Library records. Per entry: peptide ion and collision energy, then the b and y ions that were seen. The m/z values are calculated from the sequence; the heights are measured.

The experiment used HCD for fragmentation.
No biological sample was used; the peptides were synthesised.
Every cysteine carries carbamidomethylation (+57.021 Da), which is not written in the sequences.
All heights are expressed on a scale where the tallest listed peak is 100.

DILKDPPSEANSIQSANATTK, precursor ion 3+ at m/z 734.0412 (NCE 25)
(1380.701,5) (b13)
(1267.616,10) (b12)
(1180.584,6) (b11)
(1134.575,9) (y11)
(1066.542,17) (b10)
(1020.532,15) (y10)
(995.504,14) (b9)
(986.503,7) (y19(2+))
(933.500,25) (y9)
(926.458,6) (b18(2+))
(820.416,100) (y8)
(808.400,7) (y16(2+))
(754.883,5) (b14(2+))
(692.357,57) (y7)
(690.854,4) (b13(2+))
(634.312,45) (b12(2+))
(605.325,19) (y6)
(603.310,2) (y12(2+))
(590.796,12) (b11(2+))
(585.324,20) (b5)
(567.791,6) (y11(2+))
(534.288,16) (y5)
(533.774,12) (b10(2+))
(498.256,9) (b9(2+))
(470.297,5) (b4)
(467.254,6) (y9(2+))
(420.245,5) (y4)
(410.712,11) (y8(2+))
(349.208,9) (y3)
(342.202,10) (b3)
(248.160,8) (y2)
(229.118,23) (b2)
(147.113,5) (y1)

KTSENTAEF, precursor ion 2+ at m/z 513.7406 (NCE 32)
(861.395,35) (b8)
(732.352,38) (b7)
(661.315,28) (b6)
(560.267,10) (b5)
(446.225,7) (b4)
(331.161,8) (b6(2+))
(295.129,5) (y2)
(230.150,3) (b2)
(166.086,100) (y1)

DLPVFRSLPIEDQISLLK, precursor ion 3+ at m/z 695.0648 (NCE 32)
(1155.662,21) (y10)
(1138.662,2) (b10)
(1058.609,11) (y9)
(945.525,42) (y8)
(928.525,100) (b8)
(928.038,100) (y16(2+))
(879.512,20) (y15(2+))
(829.977,28) (y14(2+))
(816.483,26) (y7)
(815.441,6) (b7)
(812.441,2) (b14(2+))
(756.443,3) (y13(2+))
(728.409,1) (b6)
(578.335,22) (y10(2+))
(573.397,11) (y5)
(513.293,2) (b9(2+))
(460.313,22) (y4)
(425.239,2) (b4)
(408.224,1) (b7(2+))
(373.281,5) (y3)
(326.171,4) (b3)
(260.197,13) (y2)
(229.118,13) (b2)
(187.144,3) (y3(2+))
(147.113,14) (y1)

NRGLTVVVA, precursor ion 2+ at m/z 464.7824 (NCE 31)
(839.510,2) (b8)
(740.441,100) (b7)
(641.373,80) (b6)
(542.305,12) (b5)
(321.190,2) (b6(2+))
(189.123,26) (y2)

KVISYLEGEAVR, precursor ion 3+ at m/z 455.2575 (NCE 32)
(773.415,6) (y7)
(704.434,21) (b6)
(660.331,71) (y6)
(591.350,55) (b5)
(531.289,100) (y5)
(474.267,14) (y4)
(428.287,7) (b4)
(345.224,47) (y3)
(341.255,7) (b3)
(274.187,13) (y2)
(228.171,1) (b2)
(175.119,26) (y1)

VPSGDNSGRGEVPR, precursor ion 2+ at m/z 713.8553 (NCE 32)
(1252.592,5) (b13)
(1155.539,15) (b12)
(1056.470,38) (b11)
(971.502,3) (y9)
(664.321,37) (y13(2+))
(615.795,13) (y12(2+))
(557.304,7) (y5)
(528.739,4) (b11(2+))
(486.254,100) (y9(2+))
(456.209,2) (b5)
(429.233,3) (y8(2+))
(371.240,24) (y3)
(272.172,17) (y2)
(197.128,4) (b2)
(175.119,16) (y1)

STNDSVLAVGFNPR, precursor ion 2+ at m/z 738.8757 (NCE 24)
(1302.632,1) (b13)
(1288.664,3) (y12)
(1205.580,1) (b12)
(1174.621,7) (y11)
(1091.537,1) (b11)
(1059.595,12) (y10)
(972.562,16) (y9)
(944.468,2) (b10)
(887.447,9) (b9)
(873.494,84) (y8)
(788.378,11) (b8)
(760.410,69) (y7)
(717.341,8) (b7)
(689.373,52) (y6)
(644.836,1) (y12(2+))
(604.257,12) (b6)
(590.305,100) (y5)
(533.283,13) (y4)
(505.189,9) (b5)
(437.251,1) (y8(2+))
(418.157,16) (b4)
(386.215,15) (y3)
(303.130,2) (b3)
(272.172,16) (y2)
(189.087,6) (b2)
(175.119,1) (y1)

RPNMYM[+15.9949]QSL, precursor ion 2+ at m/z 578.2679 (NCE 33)
(1024.434,11) (b8)
(937.402,39) (b7)
(809.343,88) (b6)
(662.308,100) (b5)
(512.721,9) (b8(2+))
(499.245,55) (b4)
(469.205,5) (b7(2+))
(405.175,25) (b6(2+))
(368.204,9) (b3)
(347.193,3) (y3)
(331.658,17) (b5(2+))
(254.161,12) (b2)
(219.134,40) (y2)
(132.102,32) (y1)

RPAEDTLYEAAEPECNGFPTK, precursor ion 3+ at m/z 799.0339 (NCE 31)
(1346.622,21) (b12)
(1249.552,10) (y11)
(1217.580,13) (b11)
(1178.515,10) (y10)
(1146.543,16) (b10)
(1075.505,33) (b9)
(1049.472,100) (y9)
(952.419,7) (y8)
(952.410,7) (b17(2+))
(946.463,37) (b8)
(823.377,15) (y7)
(783.400,70) (b7)
(670.315,14) (b6)
(663.346,6) (y6)
(609.293,8) (b11(2+))
(573.775,24) (b10(2+))
(569.268,12) (b5)
(549.303,16) (y5)
(538.256,59) (b9(2+))
(525.240,39) (y9(2+))
(473.735,32) (b8(2+))
(392.203,9) (b7(2+))
(345.213,63) (y3)
(335.661,3) (b6(2+))
(254.161,5) (b2)
(248.160,13) (y2)
(147.113,13) (y1)

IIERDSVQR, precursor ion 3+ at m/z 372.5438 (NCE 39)
(604.305,21) (y5)
(501.770,53) (y8(2+))
(489.278,31) (y4)
(445.228,38) (y7(2+))
(380.707,20) (y6(2+))
(303.178,19) (y2)
(175.119,100) (y1)

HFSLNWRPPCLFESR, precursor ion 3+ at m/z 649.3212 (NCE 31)
(1005.482,18) (y8)
(941.474,1) (b7)
(908.429,2) (y7)
(904.949,71) (y14(2+))
(886.422,1) (b14(2+))
(842.906,6) (b13(2+))
(831.414,100) (y13(2+))
(811.377,1) (y6)
(787.898,10) (y12(2+))
(785.373,1) (b6)
(778.385,1) (b12(2+))
(731.356,11) (y11(2+))
(704.851,1) (b11(2+))
(674.335,7) (y10(2+))
(651.346,1) (y5)
(648.309,1) (b10(2+))
(581.295,3) (y9(2+))
(538.262,1) (y4)
(503.245,6) (y8(2+))
(485.251,2) (b4)
(471.241,4) (b7(2+))
(454.718,1) (y7(2+))
(372.167,4) (b3)
(285.135,45) (b2)
(262.151,25) (y2)
(175.119,5) (y1)

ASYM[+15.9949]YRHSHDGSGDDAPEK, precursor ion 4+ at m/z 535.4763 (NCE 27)
(848.326,31) (b15(2+))
(790.813,7) (b14(2+))
(733.299,6) (b13(2+))
(731.321,7) (y7)
(704.789,7) (b12(2+))
(689.954,92) (y18(3+))
(661.273,100) (b11(2+))
(660.943,88) (y17(3+))
(632.762,5) (b10(2+))
(606.588,11) (y16(3+))
(565.887,23) (b15(3+))
(559.272,11) (y5)
(527.544,9) (b14(3+))
(444.245,19) (y4)
(441.184,4) (b11(3+))
(373.208,31) (y3)
(187.108,10) (y3(2+))
(159.076,16) (b2)
(147.113,8) (y1)

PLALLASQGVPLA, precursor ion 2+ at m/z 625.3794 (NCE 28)
(950.567,25) (b10)
(851.499,20) (b9)
(794.477,5) (b8)
(666.419,3) (b7)
(579.386,12) (b6)
(508.349,9) (b5)
(456.282,1) (y5)
(395.265,9) (b4)
(300.192,100) (y3)
(282.181,7) (b3)
(211.144,37) (b2)
(203.139,6) (y2)

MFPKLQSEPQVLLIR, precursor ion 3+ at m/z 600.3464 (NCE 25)
(1295.768,2) (y11)
(1285.661,1) (b11)
(1186.593,1) (b10)
(1182.684,2) (y10)
(1054.625,3) (y9)
(967.594,1) (y8)
(961.481,12) (b8)
(838.551,33) (y7)
(834.496,10) (y14(2+))
(832.439,2) (b7)
(760.962,100) (y13(2+))
(745.407,2) (b6)
(741.498,7) (y6)
(712.435,3) (y12(2+))
(699.876,1) (b12(2+))
(643.334,2) (b11(2+))
(617.348,1) (b5)
(613.440,17) (y5)
(593.800,2) (b10(2+))
(591.846,1) (y10(2+))
(529.771,1) (b9(2+))
(514.371,17) (y4)
(481.244,2) (b8(2+))
(419.779,62) (y7(2+))
(416.723,1) (b7(2+))
(401.287,8) (y3)
(371.253,1) (y6(2+))
(307.223,1) (y5(2+))
(288.203,3) (y2)
(279.116,24) (b2)
(257.689,1) (y4(2+))
(175.119,3) (y1)